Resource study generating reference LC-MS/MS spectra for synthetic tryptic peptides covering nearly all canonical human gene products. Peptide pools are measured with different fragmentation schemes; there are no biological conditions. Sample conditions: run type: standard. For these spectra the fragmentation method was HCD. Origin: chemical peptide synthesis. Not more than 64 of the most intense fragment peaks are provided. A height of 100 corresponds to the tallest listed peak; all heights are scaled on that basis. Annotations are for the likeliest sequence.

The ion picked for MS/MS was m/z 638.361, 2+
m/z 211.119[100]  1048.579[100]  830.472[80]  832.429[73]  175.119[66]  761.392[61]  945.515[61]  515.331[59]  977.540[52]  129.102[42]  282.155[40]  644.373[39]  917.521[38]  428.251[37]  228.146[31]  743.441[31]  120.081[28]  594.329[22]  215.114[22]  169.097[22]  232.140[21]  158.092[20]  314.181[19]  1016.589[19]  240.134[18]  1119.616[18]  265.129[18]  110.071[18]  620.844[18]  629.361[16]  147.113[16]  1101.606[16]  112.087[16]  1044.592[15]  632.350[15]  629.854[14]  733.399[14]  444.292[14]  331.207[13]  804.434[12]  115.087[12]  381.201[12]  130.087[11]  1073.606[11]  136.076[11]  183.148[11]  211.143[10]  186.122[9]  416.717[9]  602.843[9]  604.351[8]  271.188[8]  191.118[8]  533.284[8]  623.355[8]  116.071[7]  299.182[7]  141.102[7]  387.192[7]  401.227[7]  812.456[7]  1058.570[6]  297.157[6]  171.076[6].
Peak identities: 175.12 is y1 +R | 232.14 is y2 +G | 331.21 is y3 +V | 444.29 is y4 +L | 515.33 is y5 +A | 644.37 is y6 +E | 743.44 is y7 +V | 830.47 is y8 +S | 977.54 is y9 +F | 1048.58 is y10 +A | 602.84 is y11^2 +R | 228.15 is b2 +AR | 299.18 is b3 +A | 533.28 is b5 +FS | 632.35 is b6 +V | 761.39 is b7 +E | 381.20 is b7^2 | 832.43 is b8 +A | 416.72 is b8^2 | 945.52 is b9 +L | 1044.59 is b10 +V | 1101.61 is b11 +G | 158.09 is y1-NH3 | 215.11 is y2-NH3 | 314.18 is y3-NH3 | 812.46 is y8-H2O | 594.33 is y11-NH3^2 | 211.12 is b2-NH3 | 282.16 is b3-NH3 | 271.19 is a3 | 733.40 is a7 | 804.43 is a8 | 917.52 is a9 | 1016.59 is a10 | 1073.61 is a11 | 629.36 is prec-H2O^2 | 629.85 is prec-NH3^2 | 112.09 is immonium R-NH3 | 120.08 is immonium F
First choice: ARAFSVEALVGR [99%]
Modifications: none
Molecular formula: C56H94N18O16
Calculated mass: 1274.7095 Da
Share of listed intensity explained: 78%
Order taken from the database: none